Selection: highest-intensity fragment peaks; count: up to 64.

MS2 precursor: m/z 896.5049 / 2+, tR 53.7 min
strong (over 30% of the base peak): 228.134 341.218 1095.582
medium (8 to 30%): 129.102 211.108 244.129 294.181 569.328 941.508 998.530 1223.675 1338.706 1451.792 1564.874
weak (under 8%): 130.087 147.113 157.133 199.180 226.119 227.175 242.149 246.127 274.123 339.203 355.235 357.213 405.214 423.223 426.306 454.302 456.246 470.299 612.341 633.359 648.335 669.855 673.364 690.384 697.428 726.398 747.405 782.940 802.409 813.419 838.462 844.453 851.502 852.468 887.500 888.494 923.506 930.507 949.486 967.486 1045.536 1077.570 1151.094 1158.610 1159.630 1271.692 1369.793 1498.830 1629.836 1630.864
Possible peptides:
1) VQILDKPGPPGGPIEFK (99%)
Modifications: none
Molecular formula: C84H134N20O23
Calculated monoisotopic mass: 1790.9931 Da
Error: +1.2 ppm
Intensity explained: 87%
Bonds covered: 14 of 16
From protein: Titin (Ttn, A2ASS6)
Residues the ladder does not order: V1-Q2, P13-I14
What each peak is: y1 (147.11), y2 (294.18), y3 (423.22), y5 (633.36), y6 (690.38), y7 (747.41), y8 (844.45), y9 (941.51), y10 (998.53), y11 (1095.58), y12 (1223.68), y12++ (612.34), y13 (1338.71), y13++ (669.86), y14 (1451.79), y14++ (726.40), y15 (1564.87), y15++ (782.94), b2 (228.13), b3 (341.22), b4 (454.30), b5 (569.33), b6 (697.43), b8 (851.50), b14 (1369.79), b15 (1498.83), y1-H2O (129.10), y1-NH3 (130.09), y3-H2O (405.21), y9-H2O (923.51), y11-H2O (1077.57), y16-NH3++ (838.46), b2-NH3 (211.11), a4 (426.31), prec-H2O++ (887.50), int IL-CO (199.18), int IL (227.18), int QI (242.15), int DK (244.13), int QIL (355.24), int LDK (357.21), int ILDK (470.30)

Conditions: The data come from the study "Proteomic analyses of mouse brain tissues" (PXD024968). The material is from Mus musculus. Proteins were cut into peptides with trypsin. The fragmentation method was HCD, and the measurements were made on Q Exactive HF.